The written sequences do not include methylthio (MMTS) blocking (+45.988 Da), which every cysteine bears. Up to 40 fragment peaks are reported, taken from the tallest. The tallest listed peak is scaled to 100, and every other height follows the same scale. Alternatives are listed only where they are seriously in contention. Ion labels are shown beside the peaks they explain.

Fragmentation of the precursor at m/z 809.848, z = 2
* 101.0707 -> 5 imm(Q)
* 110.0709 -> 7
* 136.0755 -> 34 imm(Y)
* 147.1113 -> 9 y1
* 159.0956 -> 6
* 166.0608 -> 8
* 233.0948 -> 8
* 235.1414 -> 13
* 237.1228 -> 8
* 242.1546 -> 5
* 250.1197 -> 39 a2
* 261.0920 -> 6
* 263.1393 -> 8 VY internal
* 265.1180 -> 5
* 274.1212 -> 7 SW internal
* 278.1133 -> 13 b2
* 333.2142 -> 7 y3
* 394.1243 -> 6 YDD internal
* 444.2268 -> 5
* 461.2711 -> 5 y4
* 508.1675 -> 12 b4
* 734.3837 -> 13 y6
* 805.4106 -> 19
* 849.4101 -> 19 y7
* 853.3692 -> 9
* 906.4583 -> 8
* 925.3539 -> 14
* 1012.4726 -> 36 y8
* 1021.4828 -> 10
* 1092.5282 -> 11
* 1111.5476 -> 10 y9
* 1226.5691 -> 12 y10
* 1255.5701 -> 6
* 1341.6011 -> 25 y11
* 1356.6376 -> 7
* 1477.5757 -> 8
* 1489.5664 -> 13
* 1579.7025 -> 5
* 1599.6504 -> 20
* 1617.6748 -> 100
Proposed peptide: NYDDVYDSWQSVK
Assignment confidence: 90%
Modifications: none
Elemental formula: C72H99N17O26
Calculated mass: 1617.6947 Da
Share of listed intensity explained: 46%
Backbone bonds with an ion: 9 of 12
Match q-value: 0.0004
From protein: Alpha-galactosidase (EOD39_19125, A0A444TVV2)
Order not shown by the fragments: N1-Y2, S8-W9, S11-V12

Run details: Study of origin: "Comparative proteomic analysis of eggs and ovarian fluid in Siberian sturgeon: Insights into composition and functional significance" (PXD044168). Sample organism: Acipenser baerii. The digest was prepared with trypsin. Analysis was carried out on Orbitrap Exploris 480.